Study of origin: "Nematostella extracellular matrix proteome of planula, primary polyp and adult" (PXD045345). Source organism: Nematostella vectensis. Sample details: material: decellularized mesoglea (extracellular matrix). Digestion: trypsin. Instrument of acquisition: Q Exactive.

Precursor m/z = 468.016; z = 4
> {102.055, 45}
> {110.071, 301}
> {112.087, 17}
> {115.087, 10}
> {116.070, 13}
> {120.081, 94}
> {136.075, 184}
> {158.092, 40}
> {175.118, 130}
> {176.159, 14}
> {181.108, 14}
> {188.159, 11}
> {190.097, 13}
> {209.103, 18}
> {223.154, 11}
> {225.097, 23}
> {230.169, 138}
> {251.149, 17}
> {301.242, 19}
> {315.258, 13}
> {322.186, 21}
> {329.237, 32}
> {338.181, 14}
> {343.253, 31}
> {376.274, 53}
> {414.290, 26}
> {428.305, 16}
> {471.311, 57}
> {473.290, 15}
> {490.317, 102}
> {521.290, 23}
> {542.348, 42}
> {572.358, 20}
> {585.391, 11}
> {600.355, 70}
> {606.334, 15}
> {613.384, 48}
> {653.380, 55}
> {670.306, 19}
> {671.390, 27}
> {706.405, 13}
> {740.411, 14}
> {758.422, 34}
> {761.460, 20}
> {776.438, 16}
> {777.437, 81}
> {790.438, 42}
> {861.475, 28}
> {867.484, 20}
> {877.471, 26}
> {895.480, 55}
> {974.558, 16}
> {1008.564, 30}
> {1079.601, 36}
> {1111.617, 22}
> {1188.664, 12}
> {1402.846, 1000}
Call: [TMT6plex]-IAGEASHLAHYNK[TMT6plex] [99%]
PTMs: a TMT 6/10/11-plex tag on the N-terminus and a TMT 6/10/11-plex tag on K13
Theoretical neutral mass: 1868.0310 Da
Matched intensity: 46%
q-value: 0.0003
Protein match: Histone H2B (NEMVEDRAFT_v1g83997, A7RJN0)
Species: Nematostella vectensis
Order not fixed by the main ion series: none
Peak labels:
ion	m/z
imm E	102.055
imm H	110.071
imm Y	136.075
intact tag	230.169
a1	315.258
internal HLA	322.186
internal SHL	338.181
b1	343.253
y1	376.274
b2	414.290
b3	471.311
y2-NH3	473.290
y2	490.317
a4	572.358
b4	600.355
y3	653.380
b5	671.390
b6-H2O	740.411
b6	758.422
y4	790.438
y5	861.475
a7	867.484
b7-H2O	877.471
b7	895.480
y6	974.558
b8	1008.564
b9	1079.601
y7	1111.617